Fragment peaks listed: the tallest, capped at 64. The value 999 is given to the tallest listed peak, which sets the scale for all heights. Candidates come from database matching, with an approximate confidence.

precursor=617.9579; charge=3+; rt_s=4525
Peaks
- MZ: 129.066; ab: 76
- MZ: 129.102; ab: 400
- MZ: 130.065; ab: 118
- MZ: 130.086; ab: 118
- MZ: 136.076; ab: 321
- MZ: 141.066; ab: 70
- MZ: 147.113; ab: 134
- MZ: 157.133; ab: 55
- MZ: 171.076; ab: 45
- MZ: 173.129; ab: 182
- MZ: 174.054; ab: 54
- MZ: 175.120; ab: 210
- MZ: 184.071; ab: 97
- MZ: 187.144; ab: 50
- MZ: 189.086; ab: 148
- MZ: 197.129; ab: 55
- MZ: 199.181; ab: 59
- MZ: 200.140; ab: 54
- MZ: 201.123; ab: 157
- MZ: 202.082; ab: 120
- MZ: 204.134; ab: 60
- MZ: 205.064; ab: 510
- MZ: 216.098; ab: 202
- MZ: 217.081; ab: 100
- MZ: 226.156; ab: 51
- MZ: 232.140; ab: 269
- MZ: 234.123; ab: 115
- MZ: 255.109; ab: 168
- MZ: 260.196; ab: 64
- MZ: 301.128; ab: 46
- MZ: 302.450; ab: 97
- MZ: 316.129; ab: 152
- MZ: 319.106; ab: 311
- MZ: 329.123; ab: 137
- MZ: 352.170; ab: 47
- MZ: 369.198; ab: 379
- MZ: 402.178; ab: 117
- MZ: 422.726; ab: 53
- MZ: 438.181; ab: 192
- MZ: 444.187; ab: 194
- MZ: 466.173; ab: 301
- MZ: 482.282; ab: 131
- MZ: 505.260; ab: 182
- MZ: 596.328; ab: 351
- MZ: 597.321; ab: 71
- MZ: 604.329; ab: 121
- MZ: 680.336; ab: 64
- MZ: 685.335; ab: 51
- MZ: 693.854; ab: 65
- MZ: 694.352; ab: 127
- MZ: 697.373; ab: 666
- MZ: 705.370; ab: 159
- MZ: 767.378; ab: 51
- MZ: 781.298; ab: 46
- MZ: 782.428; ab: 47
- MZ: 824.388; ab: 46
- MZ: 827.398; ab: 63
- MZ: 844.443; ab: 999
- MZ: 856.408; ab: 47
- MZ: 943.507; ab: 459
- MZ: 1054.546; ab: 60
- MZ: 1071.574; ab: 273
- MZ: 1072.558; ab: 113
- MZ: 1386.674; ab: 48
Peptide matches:
1. M[Oxidation]GNFPW[Dioxidation]QVFTNIHGR 0.90
PTMs: oxidation on M1 and dioxidation on W6 | Elemental formula: C83H118N24O23S | Precursor mass error: -0.2 ppm | Share of listed intensity explained: 62% | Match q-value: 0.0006 | Source protein: Complement C1r subcomponent (C1R, P00736) | Species: Homo sapiens | Precursor neutral mass: 1850.852 Da | Residues whose order the peaks leave open: M1-G2, P5-W6
Marked peaks:
mz,ion
175.120,y1
232.140,y2
369.198,y3
482.282,y4
596.328,y5
697.373,y6
844.443,y7
422.726,y7 2+
943.507,y8
1071.574,y9
1386.674,y11
693.854,y11 2+
767.378,y12 2+
205.064,b2
319.106,b3
466.173,b4
781.298,b6
352.170,y3-NH3
680.336,y6-NH3
1054.546,y9-NH3
685.335,y11-NH3 2+
141.066,b2-CH4SO
255.109,b3-CH4SO
402.178,b4-CH4SO
438.181,a4
216.098,int TN
316.129,int PW[Dioxidation]
444.187,int PW[Dioxidation]Q

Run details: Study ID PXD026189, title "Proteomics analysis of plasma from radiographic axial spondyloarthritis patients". The analysed material came from Homo sapiens. The sample: material: depleted plasma; time: baseline; treatment: none (pre-treatment); clinical group: axial spondyloarthritis, responder. Digestion of the proteins employed trypsin. The instrument was Q Exactive HF.